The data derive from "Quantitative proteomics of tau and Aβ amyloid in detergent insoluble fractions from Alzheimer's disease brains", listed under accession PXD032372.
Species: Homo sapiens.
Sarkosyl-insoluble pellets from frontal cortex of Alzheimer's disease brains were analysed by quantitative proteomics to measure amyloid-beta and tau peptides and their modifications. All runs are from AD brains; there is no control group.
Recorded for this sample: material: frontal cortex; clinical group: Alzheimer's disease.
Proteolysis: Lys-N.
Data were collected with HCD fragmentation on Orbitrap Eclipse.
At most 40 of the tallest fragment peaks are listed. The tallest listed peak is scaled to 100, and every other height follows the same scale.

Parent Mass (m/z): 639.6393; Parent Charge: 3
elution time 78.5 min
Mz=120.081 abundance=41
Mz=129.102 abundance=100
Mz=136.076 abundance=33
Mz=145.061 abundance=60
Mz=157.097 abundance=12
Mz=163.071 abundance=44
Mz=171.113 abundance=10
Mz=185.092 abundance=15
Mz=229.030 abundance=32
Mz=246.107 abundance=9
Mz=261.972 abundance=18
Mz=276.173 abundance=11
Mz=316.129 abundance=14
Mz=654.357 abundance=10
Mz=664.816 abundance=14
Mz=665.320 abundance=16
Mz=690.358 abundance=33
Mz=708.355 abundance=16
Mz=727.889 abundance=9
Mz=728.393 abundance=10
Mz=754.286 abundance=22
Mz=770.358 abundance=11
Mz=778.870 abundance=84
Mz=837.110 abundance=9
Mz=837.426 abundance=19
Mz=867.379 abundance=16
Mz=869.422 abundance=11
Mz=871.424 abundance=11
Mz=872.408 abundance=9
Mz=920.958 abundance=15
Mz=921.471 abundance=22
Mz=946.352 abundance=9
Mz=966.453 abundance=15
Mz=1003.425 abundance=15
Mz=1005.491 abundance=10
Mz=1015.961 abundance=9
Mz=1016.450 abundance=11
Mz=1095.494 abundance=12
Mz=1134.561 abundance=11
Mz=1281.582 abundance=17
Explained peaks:
120.08: F immonium
145.06: y2-H2O
163.07: y2
246.11: y3-H2O
276.17: b2
664.82: b11++
665.32: b11++ isotope
690.36: b5
770.36: b13-NH3++
778.87: b13++
869.42: b15-NH3++
1005.49: b8
1134.56: b9
Possible sequences:
1) KFWEVISDEHGIDPTGS, 0.90
Molecular formula: C86H125N21O29
Precursor mass error: +0.5 ppm
Backbone bonds with an ion: 7 of 16
Observed mass: 1915.896 Da
Termini: one end was not made by the enzyme
Residues the ladder does not order: K1-F2, W3-V5, I6-D8, H10-G11, I12-D13, P14-T15, G16-S17